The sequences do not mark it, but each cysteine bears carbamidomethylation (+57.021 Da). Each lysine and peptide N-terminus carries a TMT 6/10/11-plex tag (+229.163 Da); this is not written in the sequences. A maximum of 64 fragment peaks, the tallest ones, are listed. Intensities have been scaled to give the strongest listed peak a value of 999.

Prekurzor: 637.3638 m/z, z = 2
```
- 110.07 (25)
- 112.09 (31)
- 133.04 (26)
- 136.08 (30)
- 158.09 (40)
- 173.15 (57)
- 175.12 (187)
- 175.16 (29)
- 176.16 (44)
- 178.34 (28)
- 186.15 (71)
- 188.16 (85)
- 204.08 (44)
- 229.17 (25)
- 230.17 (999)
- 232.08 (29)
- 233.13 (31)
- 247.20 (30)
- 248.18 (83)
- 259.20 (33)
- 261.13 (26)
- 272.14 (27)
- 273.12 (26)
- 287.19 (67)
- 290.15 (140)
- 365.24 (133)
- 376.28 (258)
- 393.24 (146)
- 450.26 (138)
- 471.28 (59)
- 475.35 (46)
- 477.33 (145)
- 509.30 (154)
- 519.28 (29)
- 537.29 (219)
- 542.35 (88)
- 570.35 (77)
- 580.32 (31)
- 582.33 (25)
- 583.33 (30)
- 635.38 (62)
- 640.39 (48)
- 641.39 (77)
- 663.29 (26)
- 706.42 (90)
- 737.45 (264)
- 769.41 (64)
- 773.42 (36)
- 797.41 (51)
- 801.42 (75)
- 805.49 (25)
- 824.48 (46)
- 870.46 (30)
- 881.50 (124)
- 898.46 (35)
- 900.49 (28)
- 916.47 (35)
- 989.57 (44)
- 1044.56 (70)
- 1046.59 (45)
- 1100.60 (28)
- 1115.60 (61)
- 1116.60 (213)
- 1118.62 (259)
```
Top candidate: YGSPYTK, 99%
Molecular formula: C54[13C]8H94N10[15N]2O16
Monoisotopic mass: 1272.7120 Da
Precursor mass error: +0.8 ppm
Explained intensity: 52%
Backbone bonds with an ion: 6 of 6
Source protein: Growth arrest-specific protein 6 (GAS6, Q14393)
Location: 99-105
Observed mass: 1272.713 Da
Explained peaks: 136.08 = immonium Y, 230.17 = intact tag, 365.24 = a1, 376.28 = y1, 393.24 = b1, 450.26 = b2, 477.33 = y2, 509.30 = a3, 519.28 = b3-H2O, 537.29 = b3, 640.39 = y3, 737.45 = y4, 769.41 = a5, 797.41 = b5, 824.48 = y5, 870.46 = a6, 881.50 = y6, 898.46 = b6

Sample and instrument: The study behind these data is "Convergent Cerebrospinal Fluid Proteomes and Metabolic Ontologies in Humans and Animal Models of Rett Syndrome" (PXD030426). Organisms in this study: Homo sapiens and Rattus norvegicus. Digestion of the proteins employed trypsin. These are HCD spectra acquired on Orbitrap Fusion Lumos.